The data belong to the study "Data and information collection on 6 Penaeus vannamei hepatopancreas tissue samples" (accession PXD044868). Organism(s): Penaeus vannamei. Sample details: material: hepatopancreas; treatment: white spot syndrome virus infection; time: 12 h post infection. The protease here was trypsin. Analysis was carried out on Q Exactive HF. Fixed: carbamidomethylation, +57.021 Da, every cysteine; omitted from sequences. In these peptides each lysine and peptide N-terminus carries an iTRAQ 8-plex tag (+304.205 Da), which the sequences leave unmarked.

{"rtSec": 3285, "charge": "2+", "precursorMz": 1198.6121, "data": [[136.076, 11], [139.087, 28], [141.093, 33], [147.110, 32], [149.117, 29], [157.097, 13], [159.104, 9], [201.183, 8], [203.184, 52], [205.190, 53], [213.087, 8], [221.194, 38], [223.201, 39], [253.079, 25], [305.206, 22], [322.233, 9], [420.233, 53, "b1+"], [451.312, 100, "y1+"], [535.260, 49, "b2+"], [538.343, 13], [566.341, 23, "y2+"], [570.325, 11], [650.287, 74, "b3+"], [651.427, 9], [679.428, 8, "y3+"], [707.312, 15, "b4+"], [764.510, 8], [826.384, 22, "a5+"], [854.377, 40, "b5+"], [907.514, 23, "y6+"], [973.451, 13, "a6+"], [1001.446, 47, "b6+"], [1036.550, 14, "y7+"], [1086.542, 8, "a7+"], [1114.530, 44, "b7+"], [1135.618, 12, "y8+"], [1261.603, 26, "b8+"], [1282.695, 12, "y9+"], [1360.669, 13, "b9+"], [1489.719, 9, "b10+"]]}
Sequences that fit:
- DDN(+0.98)GFFLFVEGGNIDK 99%
Mods: deamidation on N3
Elemental formula: C95[13C]14H162N24[15N]2O34
Precursor error: -2.5 ppm
Neutral mass: 2395.210 Da
Order not shown by the fragments: G11-N13